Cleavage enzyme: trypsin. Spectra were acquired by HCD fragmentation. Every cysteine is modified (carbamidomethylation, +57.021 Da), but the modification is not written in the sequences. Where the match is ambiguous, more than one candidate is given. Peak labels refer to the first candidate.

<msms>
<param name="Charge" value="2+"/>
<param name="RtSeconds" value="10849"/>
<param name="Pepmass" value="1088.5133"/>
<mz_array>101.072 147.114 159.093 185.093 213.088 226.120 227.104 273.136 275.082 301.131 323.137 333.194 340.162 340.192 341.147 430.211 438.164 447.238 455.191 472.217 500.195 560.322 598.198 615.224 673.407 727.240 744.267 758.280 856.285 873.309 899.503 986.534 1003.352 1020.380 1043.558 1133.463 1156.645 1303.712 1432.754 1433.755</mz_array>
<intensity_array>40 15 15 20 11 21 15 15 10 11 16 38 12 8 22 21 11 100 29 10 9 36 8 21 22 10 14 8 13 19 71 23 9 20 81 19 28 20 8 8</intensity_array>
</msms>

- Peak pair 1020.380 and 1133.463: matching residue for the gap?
  Observed 113.083, residue mass 113.084, matched to leucine or isoleucine (L/I).

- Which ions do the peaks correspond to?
  101.072 (imm. Q) | 147.114 (y1) | 159.093 (imm. W) | 185.093 (a2) | 213.088 (b2) | 226.120 (internal PQ) | 227.104 (internal PE) | 273.136 (internal NW-CO) | 275.082 (internal NC) | 301.131 (internal NW) | 323.137 (b3-H2O) | 333.194 (y2) | 340.162 (internal PQN) | 341.147 (b3) | 430.211 (y3-NH3) | 438.164 (b4-NH3) | 447.238 (y3) | 455.191 (b4) | 500.195 (internal PQNC) | 560.322 (y4) | 598.198 (b5-NH3) | 615.224 (b5) | 673.407 (y5) | 727.240 (b6-NH3) | 744.267 (b6) | 758.280 (internal PQNCQ(deam)E) | 856.285 (b7-NH3) | 873.309 (b7) | 899.503 (y7) | 986.534 (y8) | 1003.352 (b8-NH3) | 1020.380 (b8) | 1043.558 (y9) | 1133.463 (b9) | 1156.645 (y10) | 1303.712 (y11) | 1432.754 (y12) | 1433.755 (y12 13C)

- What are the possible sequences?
  DPQNCQ(deam)EFLGSPELINWK
Match probability: 99%

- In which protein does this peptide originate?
  Glycine N-acyltransferase (GLYAT, Q6IB77), residues 82 to 99.

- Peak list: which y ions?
  y1, y2, y3, y4, y5, y7, y8, y9, y10, y11 and y12.

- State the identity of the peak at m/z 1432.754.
  Ion: y12. m/z: 1432.754. Corresponds to the last 12 residues (EFLGSPELINWK), charge 1+.

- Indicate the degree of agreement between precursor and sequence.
  The theoretical m/z is 1088.5044, which gives an error of +8.2 ppm.